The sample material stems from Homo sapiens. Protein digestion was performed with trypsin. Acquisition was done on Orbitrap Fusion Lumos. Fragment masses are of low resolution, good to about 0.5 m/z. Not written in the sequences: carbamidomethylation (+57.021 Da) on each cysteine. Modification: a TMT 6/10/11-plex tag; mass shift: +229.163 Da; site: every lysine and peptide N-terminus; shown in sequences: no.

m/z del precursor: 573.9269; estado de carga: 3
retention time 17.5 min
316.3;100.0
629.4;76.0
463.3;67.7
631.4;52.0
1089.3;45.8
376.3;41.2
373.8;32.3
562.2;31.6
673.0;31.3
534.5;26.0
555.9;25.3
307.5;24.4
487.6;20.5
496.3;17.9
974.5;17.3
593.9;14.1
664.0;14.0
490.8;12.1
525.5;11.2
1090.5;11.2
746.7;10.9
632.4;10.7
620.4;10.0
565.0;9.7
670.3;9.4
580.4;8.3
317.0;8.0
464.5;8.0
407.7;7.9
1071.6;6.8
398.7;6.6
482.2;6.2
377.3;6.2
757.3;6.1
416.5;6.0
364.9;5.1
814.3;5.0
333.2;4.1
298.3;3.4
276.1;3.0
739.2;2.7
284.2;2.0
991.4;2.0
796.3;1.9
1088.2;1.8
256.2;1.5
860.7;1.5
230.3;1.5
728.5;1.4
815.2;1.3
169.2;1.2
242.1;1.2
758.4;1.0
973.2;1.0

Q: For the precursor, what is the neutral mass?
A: 1718.759 Da, calculated as (m/z − 1.00728) × 3.

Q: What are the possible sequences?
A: SAS[Phospho]DSGCDPASK
Confidence in the match: 0.85
Other contenders: S[Phospho]ASDSGCDPASK, probability 0.10
Too few site-determining ions to place the modification firmly.

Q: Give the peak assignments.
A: y4^2+ (316.3), b10^2+ (629.4), y2 (463.3), y4 (631.4), b8 (1089.3), y1 (376.3), y5^2+ (373.8), b11^2+ (673.0), y3 (534.5), b7^2+ (487.6), b8-H3PO4^2+ (496.3), b7 (974.5), b9^2+ (593.9), b11-H2O^2+ (664.0), b8 iso1 (1090.5), y5 (746.7), y4 iso1 (632.4), b10-H2O^2+ (620.4), b4 (670.3), b10-H3PO4^2+ (580.4), y2 iso1 (464.5), b6^2+ (407.7), b8-H2O (1071.6), b6-H2O^2+ (398.7), y7^2+ (482.2), y1 iso1 (377.3), b5 (757.3), b6 (814.3), b5-H2O (739.2), b8-H3PO4 (991.4), b6 iso1 (815.2), b5 iso1 (758.4)